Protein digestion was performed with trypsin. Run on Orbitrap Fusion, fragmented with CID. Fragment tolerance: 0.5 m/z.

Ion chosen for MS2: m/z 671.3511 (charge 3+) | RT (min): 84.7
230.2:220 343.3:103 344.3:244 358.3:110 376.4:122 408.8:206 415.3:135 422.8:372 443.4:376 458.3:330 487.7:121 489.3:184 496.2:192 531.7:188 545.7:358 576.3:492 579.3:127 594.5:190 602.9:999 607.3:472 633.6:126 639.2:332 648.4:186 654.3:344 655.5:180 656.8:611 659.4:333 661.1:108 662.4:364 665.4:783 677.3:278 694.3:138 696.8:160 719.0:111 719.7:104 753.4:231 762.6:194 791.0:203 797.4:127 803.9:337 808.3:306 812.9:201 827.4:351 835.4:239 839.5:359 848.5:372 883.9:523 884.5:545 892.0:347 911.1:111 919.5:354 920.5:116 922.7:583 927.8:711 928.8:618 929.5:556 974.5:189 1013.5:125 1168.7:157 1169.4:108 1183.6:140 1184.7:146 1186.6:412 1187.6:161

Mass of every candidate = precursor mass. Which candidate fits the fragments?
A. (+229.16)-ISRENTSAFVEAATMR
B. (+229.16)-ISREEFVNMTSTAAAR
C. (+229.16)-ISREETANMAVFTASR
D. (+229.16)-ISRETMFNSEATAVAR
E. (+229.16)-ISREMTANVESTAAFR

Option B.

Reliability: almost certain, 99%
Assignments: b8^2+ (602.9), p-18^3+ (665.4), y9 (922.7), b14^2+ (883.9), y6 (576.3), b5^2+ (422.8), b13^2+ (848.5), b15^2+ (919.5), y8 (808.3), y7 (677.3), y15^2+ (835.4), b11-18^2+ (753.4), b12^2+ (812.9), b11^2+ (762.6), b6^2+ (496.2), b6-17 (974.5), y5 (489.3), y11 (1168.7), b10^2+ (719.0), b4^2+ (358.3), b1 (343.3)